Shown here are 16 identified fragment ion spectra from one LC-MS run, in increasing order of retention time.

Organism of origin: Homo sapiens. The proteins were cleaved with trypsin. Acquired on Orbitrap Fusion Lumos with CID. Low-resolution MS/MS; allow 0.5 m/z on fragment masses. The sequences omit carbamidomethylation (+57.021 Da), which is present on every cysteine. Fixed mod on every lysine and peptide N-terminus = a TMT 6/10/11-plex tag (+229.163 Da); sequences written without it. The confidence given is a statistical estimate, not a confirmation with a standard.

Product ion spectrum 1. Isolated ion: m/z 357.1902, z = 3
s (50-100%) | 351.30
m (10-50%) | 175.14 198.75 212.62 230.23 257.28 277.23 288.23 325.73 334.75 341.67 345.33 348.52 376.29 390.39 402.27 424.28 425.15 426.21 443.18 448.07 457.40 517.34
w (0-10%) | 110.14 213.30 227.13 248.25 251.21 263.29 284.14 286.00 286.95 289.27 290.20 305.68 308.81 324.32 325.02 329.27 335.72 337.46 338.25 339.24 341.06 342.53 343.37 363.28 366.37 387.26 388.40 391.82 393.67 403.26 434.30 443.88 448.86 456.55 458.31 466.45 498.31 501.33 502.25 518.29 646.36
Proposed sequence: GHEDGGIR (confident, 99%)
PTMs: only the fixed ones
Formula: C41[13C]4H73N14[15N]O15
Neutral mass: 1068.549 Da
Residues the ladder does not order: G1-H2
Fragment assignments:
mz,ion
110.14,immonium H
175.14,y1
212.62,b2++
277.23,b3++
288.23,y2
325.73,b4-H2O++
334.75,b4++
345.33,y3
351.30,precursor-H2O+++
363.28,b5++
402.27,y4
403.26,y4 isotope
424.28,b2
425.15,b2 isotope
517.34,y5
518.29,y5 isotope
646.36,y6

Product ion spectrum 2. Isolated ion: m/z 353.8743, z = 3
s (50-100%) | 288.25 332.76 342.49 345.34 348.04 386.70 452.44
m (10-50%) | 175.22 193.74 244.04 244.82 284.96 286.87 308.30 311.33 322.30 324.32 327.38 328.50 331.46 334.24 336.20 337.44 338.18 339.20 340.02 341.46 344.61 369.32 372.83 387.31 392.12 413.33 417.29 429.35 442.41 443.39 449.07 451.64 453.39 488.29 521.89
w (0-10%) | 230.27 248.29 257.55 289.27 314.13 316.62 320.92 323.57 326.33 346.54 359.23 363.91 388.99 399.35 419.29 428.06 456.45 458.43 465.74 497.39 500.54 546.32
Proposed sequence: REGAEIR (fairly confident, 90%)
PTMs: only the fixed ones
Formula: C41[13C]4H79N14[15N]O14
Neutral mass: 1058.601 Da
Residues the ladder does not order: E2-G3
Fragment assignments:
mz,ion
175.22,y1
193.74,b1++
286.87,b3++
288.25,y2
322.30,b4++
348.04,precursor-H2O+++
386.70,b5++
399.35,y3-H2O
417.29,y3
443.39,b6++
488.29,y4
497.39,b2-H2O

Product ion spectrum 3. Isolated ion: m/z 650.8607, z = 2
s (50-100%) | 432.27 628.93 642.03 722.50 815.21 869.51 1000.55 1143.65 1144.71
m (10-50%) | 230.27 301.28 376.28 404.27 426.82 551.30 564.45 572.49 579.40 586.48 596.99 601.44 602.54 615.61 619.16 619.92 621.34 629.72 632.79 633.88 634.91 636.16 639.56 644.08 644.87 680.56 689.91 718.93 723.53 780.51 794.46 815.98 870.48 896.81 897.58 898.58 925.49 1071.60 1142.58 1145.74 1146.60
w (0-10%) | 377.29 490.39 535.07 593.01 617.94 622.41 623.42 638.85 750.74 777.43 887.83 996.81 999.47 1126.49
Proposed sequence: AMFTGGMK (confident, 99%)
PTMs: only the fixed ones
Formula: C52[13C]8H99N11[15N]2O14S2
Neutral mass: 1299.707 Da
Residues the ladder does not order: none
Fragment assignments:
mz,ion
301.28,b1
376.28,y1
377.29,y1 isotope
404.27,a2
432.27,b2
551.30,a3
564.45,y3
579.40,b3
621.34,y4
622.41,y4 isotope
642.03,precursor-H2O++
722.50,y5
723.53,y5 isotope
777.43,b6-NH3
794.46,b6
869.51,y6
870.48,y6 isotope
925.49,b7
1000.55,y7

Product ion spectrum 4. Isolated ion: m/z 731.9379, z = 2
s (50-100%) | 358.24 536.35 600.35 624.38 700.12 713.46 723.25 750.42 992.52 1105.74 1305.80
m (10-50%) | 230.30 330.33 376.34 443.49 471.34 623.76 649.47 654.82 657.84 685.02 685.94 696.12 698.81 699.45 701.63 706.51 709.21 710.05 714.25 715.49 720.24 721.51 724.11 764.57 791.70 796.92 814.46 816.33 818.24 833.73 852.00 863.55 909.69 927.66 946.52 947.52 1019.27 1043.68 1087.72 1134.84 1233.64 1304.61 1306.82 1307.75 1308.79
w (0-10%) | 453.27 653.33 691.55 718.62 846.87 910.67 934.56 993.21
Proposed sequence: QIEITICK (confident, 99%)
PTMs: only the fixed ones
Formula: C59[13C]8H117N13[15N]2O18S
Neutral mass: 1461.861 Da
Residues the ladder does not order: none
Fragment assignments:
mz,ion
330.33,a1
358.24,b1
376.34,y1
443.49,a2
453.27,b2-H2O
471.34,b2
536.35,y2
600.35,b3
649.47,y3
713.46,b4
723.25,precursor-H2O++
750.42,y4
814.46,b5
863.55,y5
927.66,b6
992.52,y6
1087.72,b7
1105.74,y7

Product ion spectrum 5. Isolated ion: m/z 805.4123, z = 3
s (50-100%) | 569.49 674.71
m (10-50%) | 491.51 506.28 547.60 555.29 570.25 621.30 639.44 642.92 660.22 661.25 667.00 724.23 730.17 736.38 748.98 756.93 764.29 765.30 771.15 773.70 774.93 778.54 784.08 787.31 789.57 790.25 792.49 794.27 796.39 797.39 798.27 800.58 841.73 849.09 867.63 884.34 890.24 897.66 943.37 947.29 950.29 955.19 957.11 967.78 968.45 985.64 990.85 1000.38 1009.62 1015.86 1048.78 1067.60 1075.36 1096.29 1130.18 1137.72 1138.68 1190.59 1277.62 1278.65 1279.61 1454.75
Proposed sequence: KAMGYQPLVTMDDAMER (confident, 99%)
PTMs: only the fixed ones
Formula: C98[13C]8H174N24[15N]2O31S3
Neutral mass: 2413.215 Da
Residues the ladder does not order: K1-M3, G4-Y5, P7-L8, T10-M11, M15-R17
Fragment assignments:
mz,ion
506.28,y4
569.49,b6++
621.30,y5
639.44,y11++
674.71,b8++
724.23,b9++
736.38,y6
789.57,b3
897.66,b12++
955.19,b13++
968.45,y8
990.85,b14++
1009.62,b5
1067.60,y9
1137.72,b6
1138.68,b6 isotope
1277.62,y11
1278.65,y11 isotope

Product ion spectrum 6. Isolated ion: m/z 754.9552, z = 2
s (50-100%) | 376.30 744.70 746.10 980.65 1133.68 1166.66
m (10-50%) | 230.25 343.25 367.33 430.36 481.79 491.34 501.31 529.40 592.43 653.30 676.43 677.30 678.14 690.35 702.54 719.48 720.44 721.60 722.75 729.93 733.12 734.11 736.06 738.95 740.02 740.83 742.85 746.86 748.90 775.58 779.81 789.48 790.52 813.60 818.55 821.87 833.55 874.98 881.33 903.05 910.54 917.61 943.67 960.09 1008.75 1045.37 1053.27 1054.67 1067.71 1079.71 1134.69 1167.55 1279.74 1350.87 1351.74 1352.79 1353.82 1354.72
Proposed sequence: ISVFIQTDK (confident, 99%)
PTMs: only the fixed ones
Formula: C64[13C]8H119N13[15N]2O19
Neutral mass: 1507.896 Da
Residues the ladder does not order: none
Fragment assignments:
mz,ion
343.25,b1
376.30,y1
430.36,b2
491.34,y2
501.31,a3
529.40,b3
592.43,y3
676.43,b4
677.30,b4 isotope
720.44,y4
721.60,y4 isotope
746.10,precursor-H2O++
789.48,b5
790.52,b5 isotope
833.55,y5
917.61,b6
980.65,y6
1079.71,y7
1133.68,b8
1134.69,b8 isotope
1166.66,y8
1167.55,y8 isotope

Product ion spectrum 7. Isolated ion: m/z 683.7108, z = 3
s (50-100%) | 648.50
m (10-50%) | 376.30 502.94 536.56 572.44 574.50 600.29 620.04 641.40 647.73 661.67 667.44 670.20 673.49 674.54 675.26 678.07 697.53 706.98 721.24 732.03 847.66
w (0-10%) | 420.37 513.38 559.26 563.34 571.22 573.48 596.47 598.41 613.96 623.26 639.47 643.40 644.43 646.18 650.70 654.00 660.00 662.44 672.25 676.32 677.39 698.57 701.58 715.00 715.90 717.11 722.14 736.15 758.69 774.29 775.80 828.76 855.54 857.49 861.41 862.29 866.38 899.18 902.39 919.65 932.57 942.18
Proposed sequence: DQLASIFLACTSHK (fairly confident, 90%)
PTMs: only the fixed ones
Formula: C85[13C]8H151N21[15N]2O26S
Neutral mass: 2048.111 Da
Residues the ladder does not order: D1-I6
Fragment assignments:
mz,ion
376.30,y1
502.94,b7++
513.38,y2
600.29,y3
639.47,b4-H2O
701.58,y4
857.49,b6
861.41,y5
932.57,y6

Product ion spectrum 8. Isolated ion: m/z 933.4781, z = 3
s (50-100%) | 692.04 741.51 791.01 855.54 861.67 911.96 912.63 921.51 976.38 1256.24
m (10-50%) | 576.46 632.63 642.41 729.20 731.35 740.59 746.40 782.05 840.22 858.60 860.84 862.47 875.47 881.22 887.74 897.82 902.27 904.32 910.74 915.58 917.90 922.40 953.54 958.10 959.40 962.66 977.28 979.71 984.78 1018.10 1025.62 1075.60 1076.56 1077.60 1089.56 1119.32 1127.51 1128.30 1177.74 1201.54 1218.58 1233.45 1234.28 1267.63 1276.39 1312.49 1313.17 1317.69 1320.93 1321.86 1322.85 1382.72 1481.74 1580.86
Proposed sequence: AVEIGPDQDLDVVEITENSQELR (confident, 99%)
PTMs: only the fixed ones
Formula: C116[13C]4H197N30[15N]O45
Neutral mass: 2797.412 Da
Residues the ladder does not order: A1-I4, G5-L10, N18-S19, Q20-E21, L22-R23
Fragment assignments:
mz,ion
642.41,b4
692.04,b11++
741.51,b12++
746.40,y6
782.05,b13-H2O++
791.01,b13++
855.54,b14++
875.47,y7
911.96,b15++
953.54,b16-H2O++
962.66,b16++
976.38,y8
977.28,y8 isotope
1018.10,b17-H2O++
1089.56,y9
1127.51,b19++
1201.54,y10-NH3
1218.58,y10
1256.24,b21++
1267.63,b10
1317.69,y11
1382.72,b11
1481.74,b12
1580.86,b13

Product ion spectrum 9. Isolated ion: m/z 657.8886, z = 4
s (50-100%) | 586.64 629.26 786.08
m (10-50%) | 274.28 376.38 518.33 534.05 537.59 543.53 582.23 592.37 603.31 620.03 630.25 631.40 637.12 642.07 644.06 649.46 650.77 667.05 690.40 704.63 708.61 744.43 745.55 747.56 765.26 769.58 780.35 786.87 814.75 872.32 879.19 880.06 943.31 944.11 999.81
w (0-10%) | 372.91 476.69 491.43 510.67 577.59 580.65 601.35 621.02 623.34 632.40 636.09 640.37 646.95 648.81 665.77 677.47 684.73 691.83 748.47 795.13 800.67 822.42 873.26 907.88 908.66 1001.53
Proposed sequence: RVLLPTRPAPPTVEQILEDVR (confident, 99%)
PTMs: only the fixed ones
Formula: C115[13C]4H203N32[15N]O33
Neutral mass: 2627.525 Da
Residues the ladder does not order: R1-P8, A9-P11, E18-D19, V20-R21
Fragment assignments:
mz,ion
274.28,y2
372.91,y6++
518.33,y4
582.23,b8++
586.64,b14+++
601.35,y10++
629.26,b15+++
631.40,y5
632.40,y5 isotope
744.43,y6
765.26,b12++
786.08,b19+++
814.75,b13++
879.19,b14++
943.31,b15++
999.81,b16++
1001.53,y8

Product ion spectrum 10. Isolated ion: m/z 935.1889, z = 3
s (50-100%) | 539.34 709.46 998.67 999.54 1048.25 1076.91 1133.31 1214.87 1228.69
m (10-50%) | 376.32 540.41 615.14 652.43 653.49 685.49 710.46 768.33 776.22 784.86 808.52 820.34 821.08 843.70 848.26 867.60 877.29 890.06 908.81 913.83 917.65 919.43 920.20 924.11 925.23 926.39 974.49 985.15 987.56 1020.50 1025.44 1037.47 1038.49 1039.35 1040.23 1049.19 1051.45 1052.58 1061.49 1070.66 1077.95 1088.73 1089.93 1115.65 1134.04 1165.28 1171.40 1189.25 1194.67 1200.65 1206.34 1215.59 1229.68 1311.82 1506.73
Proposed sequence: DVLQSASGQLPATAALNEVGIYK (confident, 99%)
PTMs: only the fixed ones
Formula: C119[13C]8H209N29[15N]2O39
Neutral mass: 2802.545 Da
Residues the ladder does not order: D1-Q4, S5-G8, P11-A14, N17-E18
Fragment assignments:
mz,ion
376.32,y1
539.34,y2
540.41,y2 isotope
652.43,y3
685.49,b4
709.46,y4
710.46,y4 isotope
784.86,b14++
808.52,y5
820.34,b15++
877.29,b16++
925.23,b17-H2O++
987.56,b8
998.67,b18++
1048.25,b19++
1076.91,b20++
1115.65,b9
1133.31,b21++
1200.65,a10
1214.87,b22++
1228.69,b10
1229.68,b10 isotope

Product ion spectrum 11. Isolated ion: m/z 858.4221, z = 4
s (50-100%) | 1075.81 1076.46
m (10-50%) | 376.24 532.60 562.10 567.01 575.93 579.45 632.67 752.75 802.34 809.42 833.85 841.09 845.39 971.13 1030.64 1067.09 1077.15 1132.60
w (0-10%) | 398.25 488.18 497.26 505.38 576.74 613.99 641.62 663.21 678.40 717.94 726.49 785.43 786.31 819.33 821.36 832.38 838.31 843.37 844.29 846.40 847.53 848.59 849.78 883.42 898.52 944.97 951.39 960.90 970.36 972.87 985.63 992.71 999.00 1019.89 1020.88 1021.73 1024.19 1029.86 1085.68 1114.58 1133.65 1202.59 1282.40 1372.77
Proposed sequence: QVLTSSFASMPLPGSGETPTVDTIDSYMNR (fairly confident, 90%)
PTMs: only the fixed ones
Formula: C145[13C]4H237N36[15N]O51S2
Neutral mass: 3429.659 Da
Residues the ladder does not order: Q1-S6, A8-S9, P11-L12, P13-S15, E17-V21, D22-T23, D25-R30
Fragment assignments:
mz,ion
575.93,b9++
785.43,y6
786.31,y6 isotope
821.36,y14++
841.09,y15-H2O++
845.39,b6
846.40,b6 isotope
849.78,y15++
898.52,y7
970.36,y18++
992.71,b7
1075.81,y20++
1114.58,y9
1132.60,b9-H2O or y21-NH3++

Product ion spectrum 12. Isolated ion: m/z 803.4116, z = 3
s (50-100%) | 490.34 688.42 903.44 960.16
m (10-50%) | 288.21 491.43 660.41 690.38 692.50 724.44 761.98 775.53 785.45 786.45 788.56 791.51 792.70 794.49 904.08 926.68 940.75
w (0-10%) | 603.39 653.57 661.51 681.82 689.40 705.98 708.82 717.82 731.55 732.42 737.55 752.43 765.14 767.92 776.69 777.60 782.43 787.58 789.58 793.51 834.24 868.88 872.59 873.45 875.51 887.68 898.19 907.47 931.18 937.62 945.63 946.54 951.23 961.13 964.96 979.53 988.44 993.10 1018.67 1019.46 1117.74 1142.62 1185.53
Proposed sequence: SVYITFSDYESVQGLPAFR (confident, 99%)
PTMs: only the fixed ones
Formula: C109[13C]4H167N24[15N]O33
Neutral mass: 2407.213 Da
Residues the ladder does not order: S1-I4, T5-D8, P16-F18
Fragment assignments:
mz,ion
490.34,y4
491.43,y4 isotope
603.39,y5
653.57,b9++
660.41,y6
661.51,y6 isotope
692.50,b4
717.82,b10++
752.43,b11-H2O++
775.53,b5-H2O
776.69,b5-H2O isotope
788.56,y7
789.58,y7 isotope
887.68,y8
903.44,b14++
960.16,b15++
1117.74,b18++
1142.62,b8

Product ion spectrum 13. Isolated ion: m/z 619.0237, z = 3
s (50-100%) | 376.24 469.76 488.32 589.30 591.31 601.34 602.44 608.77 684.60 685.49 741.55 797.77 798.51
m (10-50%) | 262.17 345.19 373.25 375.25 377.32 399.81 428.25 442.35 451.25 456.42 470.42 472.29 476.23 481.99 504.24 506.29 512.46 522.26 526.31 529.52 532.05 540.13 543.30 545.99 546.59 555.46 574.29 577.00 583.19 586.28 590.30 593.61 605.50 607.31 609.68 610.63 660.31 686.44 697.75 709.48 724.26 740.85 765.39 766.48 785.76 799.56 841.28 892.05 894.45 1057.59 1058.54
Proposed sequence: TIAGIIYENYLLSR (confident, 99%)
PTMs: only the fixed ones
Formula: C83[13C]4H140N19[15N]O24
Neutral mass: 1854.049 Da
Residues the ladder does not order: T1-I5, N9-Y10
Fragment assignments:
mz,ion
262.17,y2
375.25,y3
488.32,y4
529.52,y8++
545.99,b8++
586.28,y9++
684.60,b10++
740.85,b11++
765.39,y6
797.77,b12++
798.51,b6
799.56,b6 isotope
841.28,b13++
894.45,y7
1057.59,y8

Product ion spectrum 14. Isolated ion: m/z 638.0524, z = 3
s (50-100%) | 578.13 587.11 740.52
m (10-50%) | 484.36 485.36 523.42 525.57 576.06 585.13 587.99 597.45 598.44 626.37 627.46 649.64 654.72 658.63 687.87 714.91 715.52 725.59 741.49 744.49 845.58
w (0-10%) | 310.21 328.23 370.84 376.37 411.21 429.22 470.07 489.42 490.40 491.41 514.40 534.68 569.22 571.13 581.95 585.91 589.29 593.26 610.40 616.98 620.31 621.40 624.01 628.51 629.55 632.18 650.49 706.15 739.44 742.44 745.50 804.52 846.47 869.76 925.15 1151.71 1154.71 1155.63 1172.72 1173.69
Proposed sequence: VNALLPTETFIPVIR (confident, 99%)
PTMs: only the fixed ones
Formula: C87[13C]4H151N20[15N]O23
Neutral mass: 1911.135 Da
Residues the ladder does not order: V1-A3, P6-E8, P12-R15
Fragment assignments:
mz,ion
484.36,y4
485.36,y4 isotope
514.40,b3
525.57,b8-H2O++
576.06,b9-H2O++
585.13,b9++
587.11,y10++
597.45,y5
598.44,y5 isotope
610.40,b4-NH3
649.64,b10-H2O++
658.63,b10++
714.91,b11++
740.52,b5
741.49,b5 isotope
744.49,y6
745.50,y6 isotope
845.58,y7
846.47,y7 isotope
1151.71,b9-NH3
1154.71,y10-H2O
1172.72,y10
1173.69,y10 isotope

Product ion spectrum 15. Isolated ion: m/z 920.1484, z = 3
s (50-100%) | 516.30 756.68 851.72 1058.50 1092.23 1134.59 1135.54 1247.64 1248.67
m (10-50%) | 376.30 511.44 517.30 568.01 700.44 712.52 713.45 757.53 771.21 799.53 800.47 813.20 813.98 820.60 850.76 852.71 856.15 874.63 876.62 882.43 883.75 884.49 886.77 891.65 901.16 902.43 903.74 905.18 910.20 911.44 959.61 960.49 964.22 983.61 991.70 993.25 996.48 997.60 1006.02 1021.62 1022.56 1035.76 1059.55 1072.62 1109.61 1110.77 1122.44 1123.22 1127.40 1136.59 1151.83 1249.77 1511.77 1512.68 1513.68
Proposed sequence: FSLDEEAILPDQIVCSPVPMLR (fairly confident, 90%)
PTMs: only the fixed ones
Formula: C120[13C]4H201N28[15N]O37S2
Neutral mass: 2757.423 Da
Residues the ladder does not order: F1-E6, P10-I13, P19-R22
Fragment assignments:
mz,ion
511.44,b7++
516.30,y4
517.30,y4 isotope
712.52,y6
756.68,y13++
799.53,y7
813.20,y14++
850.76,b13++
891.65,b14-H2O++
905.18,y16++
959.61,y8
1021.62,b7
1022.56,b7 isotope
1058.50,y9
1059.55,y9 isotope
1072.62,b17++
1134.59,b8
1135.54,b8 isotope
1247.64,b9
1248.67,b9 isotope
1511.77,y13
1512.68,y13 isotope

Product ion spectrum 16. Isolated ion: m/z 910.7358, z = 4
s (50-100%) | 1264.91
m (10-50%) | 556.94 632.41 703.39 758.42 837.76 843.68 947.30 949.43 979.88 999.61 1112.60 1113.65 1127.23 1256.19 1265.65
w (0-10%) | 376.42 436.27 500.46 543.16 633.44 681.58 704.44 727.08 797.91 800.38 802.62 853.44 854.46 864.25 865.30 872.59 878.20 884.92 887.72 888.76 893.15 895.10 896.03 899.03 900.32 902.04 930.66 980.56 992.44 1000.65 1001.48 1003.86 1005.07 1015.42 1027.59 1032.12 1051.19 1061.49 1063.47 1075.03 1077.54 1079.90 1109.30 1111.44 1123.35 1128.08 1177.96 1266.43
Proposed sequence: LAEGTGLQIPPAAQQALQMSGSLAFGAVADLQTR (fairly confident, 90%)
PTMs: only the fixed ones
Formula: C156[13C]4H264N43[15N]O50S
Neutral mass: 3638.914 Da
Residues the ladder does not order: L1-G6, P10-A24, G26-V28, D30-R34
Fragment assignments:
mz,ion
436.27,b7++
500.46,b8++
556.94,b9++
632.41,y5
633.44,y5 isotope
703.39,y6
704.44,y6 isotope
758.42,b6
930.66,y9
999.61,b8
1000.65,b8 isotope
1077.54,y10
1112.60,b9
1113.65,b9 isotope
1264.91,y25++